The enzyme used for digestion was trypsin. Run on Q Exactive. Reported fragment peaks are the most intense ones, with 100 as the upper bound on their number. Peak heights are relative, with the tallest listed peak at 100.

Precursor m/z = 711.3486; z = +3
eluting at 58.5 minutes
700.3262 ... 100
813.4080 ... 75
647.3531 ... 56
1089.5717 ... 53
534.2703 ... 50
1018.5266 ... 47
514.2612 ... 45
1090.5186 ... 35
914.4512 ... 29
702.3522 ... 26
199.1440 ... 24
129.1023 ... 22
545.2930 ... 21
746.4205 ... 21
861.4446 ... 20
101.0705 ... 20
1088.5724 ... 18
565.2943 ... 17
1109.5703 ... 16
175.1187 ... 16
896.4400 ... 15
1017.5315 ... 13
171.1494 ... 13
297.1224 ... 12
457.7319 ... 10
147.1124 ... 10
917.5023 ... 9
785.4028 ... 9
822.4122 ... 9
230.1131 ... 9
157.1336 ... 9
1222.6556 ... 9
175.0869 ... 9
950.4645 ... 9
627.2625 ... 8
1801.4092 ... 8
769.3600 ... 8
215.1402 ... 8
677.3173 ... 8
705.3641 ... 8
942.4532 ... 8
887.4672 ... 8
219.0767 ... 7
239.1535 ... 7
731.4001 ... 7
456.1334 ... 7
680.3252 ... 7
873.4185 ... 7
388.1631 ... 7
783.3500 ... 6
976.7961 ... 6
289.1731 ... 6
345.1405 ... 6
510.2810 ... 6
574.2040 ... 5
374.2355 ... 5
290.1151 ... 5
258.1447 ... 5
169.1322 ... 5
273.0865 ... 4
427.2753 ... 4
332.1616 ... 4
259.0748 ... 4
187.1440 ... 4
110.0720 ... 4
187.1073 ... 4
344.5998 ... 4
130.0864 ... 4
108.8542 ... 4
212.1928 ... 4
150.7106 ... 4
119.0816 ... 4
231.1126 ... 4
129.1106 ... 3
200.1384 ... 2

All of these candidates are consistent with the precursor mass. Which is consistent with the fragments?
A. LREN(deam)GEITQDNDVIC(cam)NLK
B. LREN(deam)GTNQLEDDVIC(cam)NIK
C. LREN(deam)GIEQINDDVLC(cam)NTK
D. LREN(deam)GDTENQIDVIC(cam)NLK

The answer is A.

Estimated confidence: highly likely
Peaks accounted for: {"147.11": "y1", "374.24": "y3", "534.27": "y4", "647.35": "y5", "746.42": "y6", "861.44": "y7", "1090.52": "y9", "514.26": "b4", "700.33": "b6", "813.41": "b7", "914.45": "b8", "457.73": "b8(2+)", "129.10": "y1-H2O", "130.09": "y1-NH3", "896.44": "b8-H2O", "187.14": "internal IT-CO", "215.14": "internal IT", "230.11": "internal TQ", "345.14": "internal TQD", "388.16": "internal IC(cam)N", "101.07": "Q immonium"}